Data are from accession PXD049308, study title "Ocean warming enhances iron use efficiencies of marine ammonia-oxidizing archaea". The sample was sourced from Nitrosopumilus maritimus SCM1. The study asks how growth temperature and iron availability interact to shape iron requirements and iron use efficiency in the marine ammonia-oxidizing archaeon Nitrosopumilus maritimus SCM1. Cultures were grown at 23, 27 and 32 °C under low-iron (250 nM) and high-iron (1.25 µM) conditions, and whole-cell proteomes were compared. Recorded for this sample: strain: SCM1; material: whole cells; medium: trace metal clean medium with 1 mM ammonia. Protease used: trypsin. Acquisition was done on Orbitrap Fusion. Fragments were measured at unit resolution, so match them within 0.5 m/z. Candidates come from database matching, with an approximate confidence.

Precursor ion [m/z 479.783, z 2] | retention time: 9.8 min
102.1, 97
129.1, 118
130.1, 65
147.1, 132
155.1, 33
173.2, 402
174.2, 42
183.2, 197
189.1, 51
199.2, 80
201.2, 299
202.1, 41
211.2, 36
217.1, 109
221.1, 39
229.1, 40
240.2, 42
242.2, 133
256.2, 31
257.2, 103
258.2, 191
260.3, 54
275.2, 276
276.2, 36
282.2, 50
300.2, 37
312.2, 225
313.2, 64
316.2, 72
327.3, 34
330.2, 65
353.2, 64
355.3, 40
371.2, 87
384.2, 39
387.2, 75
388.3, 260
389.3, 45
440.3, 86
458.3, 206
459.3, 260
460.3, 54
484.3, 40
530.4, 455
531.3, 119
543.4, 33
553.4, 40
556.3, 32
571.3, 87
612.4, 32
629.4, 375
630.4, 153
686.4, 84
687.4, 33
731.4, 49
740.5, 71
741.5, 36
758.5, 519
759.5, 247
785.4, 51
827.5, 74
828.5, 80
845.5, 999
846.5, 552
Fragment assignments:
147.1 → y1
275.2 → y2
388.3 → y3
459.3 → y4
530.4 → y5
629.4 → y6
758.5 → y7
845.5 → y8
201.2 → b2
330.2 → b3
571.3 → b6
129.1 → y1-H2O
257.2 → y2-H2O
258.2 → y2-NH3
612.4 → y6-NH3
740.5 → y7-H2O
827.5 → y8-H2O
828.5 → y8-NH3
183.2 → b2-H2O
312.2 → b3-H2O
553.4 → b6-H2O
173.2 → a2
543.4 → a6
389.3 → y3 isotope
460.3 → y4 isotope
531.3 → y5 isotope
630.4 → y6 isotope
759.5 → y7 isotope
846.5 → y8 isotope
Top candidate: ISEVAAIQK 0.99
Modifications: none
Theoretical neutral mass: 957.5495 Da
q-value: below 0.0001
Measured neutral mass: 957.551 Da
Order taken from the database: none